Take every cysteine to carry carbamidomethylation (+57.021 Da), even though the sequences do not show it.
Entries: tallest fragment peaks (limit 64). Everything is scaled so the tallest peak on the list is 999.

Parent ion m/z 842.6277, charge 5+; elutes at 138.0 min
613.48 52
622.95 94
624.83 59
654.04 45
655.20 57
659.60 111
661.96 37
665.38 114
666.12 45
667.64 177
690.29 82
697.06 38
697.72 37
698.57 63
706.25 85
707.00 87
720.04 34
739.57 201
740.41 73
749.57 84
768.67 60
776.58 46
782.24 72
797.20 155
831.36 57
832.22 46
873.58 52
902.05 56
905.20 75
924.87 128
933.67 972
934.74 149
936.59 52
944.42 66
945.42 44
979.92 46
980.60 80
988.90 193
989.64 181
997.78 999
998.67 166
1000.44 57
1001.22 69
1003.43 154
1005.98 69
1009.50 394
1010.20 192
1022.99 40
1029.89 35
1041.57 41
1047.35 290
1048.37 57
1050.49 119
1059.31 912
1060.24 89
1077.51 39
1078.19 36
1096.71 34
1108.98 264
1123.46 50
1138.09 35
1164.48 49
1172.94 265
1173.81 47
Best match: VTNSITHNISQNEDK(+8)ISQVVQWSNVAMEIADK(+8)WQNR(+10) [90%]
PTMs: a heavy SILAC label on K15, a heavy SILAC label on K32 and a heavy SILAC label on R36; Chemical formula: C161[13C]18H284N46[15N]8O60S; Theoretical neutral mass: 4208.0919 Da; Intensity explained: 48%; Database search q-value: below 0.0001; Organism: Staphylococcus aureus; Stretches of unproven order: V1-I9, S10-Q18, W22-D31, K32-R36
Fragment assignments: y16++ (997.78); y15++ (933.67); b19++ (1059.31); b18++ (1009.50); b21++ (1172.94); b20++ or y28-H2O+++ (1108.98); y13++ or y20-H2O+++ (797.20); y5 (749.57); b9 (980.60); y18++ (1096.71)

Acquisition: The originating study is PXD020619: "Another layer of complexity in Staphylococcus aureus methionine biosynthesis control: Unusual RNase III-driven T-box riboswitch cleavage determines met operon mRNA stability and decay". Organism of origin: Staphylococcus aureus subsp. aureus str. Newman. The peptides come from proteins digested with trypsin. Method used for fragmentation: CID. Low-resolution MS/MS; allow 0.5 m/z on fragment masses.